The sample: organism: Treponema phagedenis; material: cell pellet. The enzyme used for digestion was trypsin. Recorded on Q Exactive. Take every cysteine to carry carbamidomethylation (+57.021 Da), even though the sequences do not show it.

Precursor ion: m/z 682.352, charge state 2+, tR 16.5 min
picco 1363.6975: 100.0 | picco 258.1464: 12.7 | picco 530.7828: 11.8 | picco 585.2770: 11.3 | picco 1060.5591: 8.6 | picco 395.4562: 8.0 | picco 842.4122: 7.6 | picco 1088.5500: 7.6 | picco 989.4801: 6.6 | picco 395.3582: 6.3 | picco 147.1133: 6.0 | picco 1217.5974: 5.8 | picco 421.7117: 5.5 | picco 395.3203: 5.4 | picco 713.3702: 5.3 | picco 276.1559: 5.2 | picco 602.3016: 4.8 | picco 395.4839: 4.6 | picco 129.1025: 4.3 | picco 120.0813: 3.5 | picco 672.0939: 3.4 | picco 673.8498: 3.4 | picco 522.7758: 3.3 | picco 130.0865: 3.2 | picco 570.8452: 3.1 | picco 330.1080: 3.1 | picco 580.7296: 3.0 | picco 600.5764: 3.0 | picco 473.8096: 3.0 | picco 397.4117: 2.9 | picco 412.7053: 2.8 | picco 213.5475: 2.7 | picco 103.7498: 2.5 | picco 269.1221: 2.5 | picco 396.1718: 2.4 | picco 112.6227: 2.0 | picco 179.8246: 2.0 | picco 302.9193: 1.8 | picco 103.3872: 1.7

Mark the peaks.
147.1133 y1, 276.1559 y2, 585.2770 b5, 713.3702 b6, 842.4122 b7, 421.7117 b7(2+), 989.4801 b8, 1088.5500 b9, 1217.5974 b10, 129.1025 y1-18, 130.0865 y1-17, 258.1464 y2-18, 412.7053 b7-18(2+), 1060.5591 a9, 1363.6975 precursor, 120.0813 immonium F

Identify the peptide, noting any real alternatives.
GRQNEKEFVEK, probability 99%

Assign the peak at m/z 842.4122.
The ion at m/z 842.4122 is b7, corresponding to the first 7 residues (GRQNEKE), charge 1+.

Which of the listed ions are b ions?
b5, b6, b7, b8, b9 and b10.